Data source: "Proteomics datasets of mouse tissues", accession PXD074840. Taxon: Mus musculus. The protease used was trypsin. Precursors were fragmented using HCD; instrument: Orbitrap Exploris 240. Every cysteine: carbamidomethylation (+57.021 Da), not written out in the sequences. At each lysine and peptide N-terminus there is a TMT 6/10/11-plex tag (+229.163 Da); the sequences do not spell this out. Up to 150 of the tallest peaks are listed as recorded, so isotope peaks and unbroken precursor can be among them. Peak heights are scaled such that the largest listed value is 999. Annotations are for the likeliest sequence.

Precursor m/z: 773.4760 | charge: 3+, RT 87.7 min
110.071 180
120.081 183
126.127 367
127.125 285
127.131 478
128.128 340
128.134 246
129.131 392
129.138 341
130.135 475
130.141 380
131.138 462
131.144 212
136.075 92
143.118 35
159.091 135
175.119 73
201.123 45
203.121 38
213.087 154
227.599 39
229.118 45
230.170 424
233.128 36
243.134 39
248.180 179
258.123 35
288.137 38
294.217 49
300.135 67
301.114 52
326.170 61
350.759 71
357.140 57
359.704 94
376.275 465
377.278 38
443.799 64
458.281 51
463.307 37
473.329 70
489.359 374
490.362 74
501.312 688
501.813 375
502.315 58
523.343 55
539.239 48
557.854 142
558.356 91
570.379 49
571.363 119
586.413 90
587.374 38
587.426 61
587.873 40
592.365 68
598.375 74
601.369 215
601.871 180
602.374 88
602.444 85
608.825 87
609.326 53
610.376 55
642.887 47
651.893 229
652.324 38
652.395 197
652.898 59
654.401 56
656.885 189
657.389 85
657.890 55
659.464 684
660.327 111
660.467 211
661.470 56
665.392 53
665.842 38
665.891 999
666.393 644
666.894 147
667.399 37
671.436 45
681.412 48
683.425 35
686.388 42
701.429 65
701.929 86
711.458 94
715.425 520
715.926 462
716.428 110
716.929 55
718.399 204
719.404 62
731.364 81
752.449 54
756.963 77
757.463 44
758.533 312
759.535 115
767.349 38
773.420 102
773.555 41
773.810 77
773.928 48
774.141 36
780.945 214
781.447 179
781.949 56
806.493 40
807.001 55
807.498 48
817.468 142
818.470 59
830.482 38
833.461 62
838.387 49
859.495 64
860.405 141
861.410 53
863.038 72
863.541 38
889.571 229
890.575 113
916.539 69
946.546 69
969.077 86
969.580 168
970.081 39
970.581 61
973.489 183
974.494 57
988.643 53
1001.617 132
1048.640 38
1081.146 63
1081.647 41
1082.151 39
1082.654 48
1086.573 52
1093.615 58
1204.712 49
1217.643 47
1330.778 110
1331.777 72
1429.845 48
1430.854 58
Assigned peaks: y1 +K = 376.275, y2 +L = 489.359, y3 +I = 602.444, y4 +G = 659.464, y5 +V = 758.533, y6 +M = 889.571, y7 +V = 988.643, y9 +SE = 1204.712, b1 +K = 587.426, b1^2+ = 294.217, b2^2+ +L = 350.759, b3^2+ +W = 443.799, b4 +D = 1001.617, b4^2+ = 501.312, b5^2+ +I = 557.854, b6^2+ +S = 601.369, b7 +E = 1330.778, b7^2+ = 665.891, b8 +V = 1429.845, b8^2+ = 715.425, b9^2+ +M = 780.945, b10^2+ +V = 830.482, b6-H2O^2+ = 592.365, b7-H2O^2+ = 656.885, int. IS = 201.123, int. DI = 229.118, int. MVG = 288.137, Imm-W = 159.091, cleaved tag = 230.170, reporter ion = 126.127, reporter ion = 127.125, reporter ion = 127.131, reporter ion = 128.128, reporter ion = 128.134, reporter ion = 129.131, reporter ion = 129.138, reporter ion = 130.135, reporter ion = 130.141, reporter ion = 131.138, reporter ion = 131.144, y1 M+1 = 377.278, y2 M+1 = 490.362, b4^2+ M+1 = 501.813, b4^2+ M+2 = 502.315, b5^2+ M+1 = 558.356, b6^2+ M+1 = 601.871, b6^2+ M+2 = 602.374, b7-H2O^2+ M+1 = 657.389, b7-H2O^2+ M+2 = 657.890, y4 M+1 = 660.467, y4 M+2 = 661.470, b7^2+ M+1 = 666.393, b7^2+ M+2 = 666.894, b7^2+ M+3 = 667.399, b8^2+ M+1 = 715.926, b8^2+ M+2 = 716.428, b8^2+ M+3 = 716.929, y5 M+1 = 759.535, b9^2+ M+1 = 781.447, b9^2+ M+2 = 781.949, y6 M+1 = 890.575, b7 M+1 = 1331.777, b8 M+1 = 1430.854
Likeliest peptide: KLWDISEVMVGILK
Reliability: secure
Modified residues: only the fixed ones | Intensity explained: 69% | Organism: Mus musculus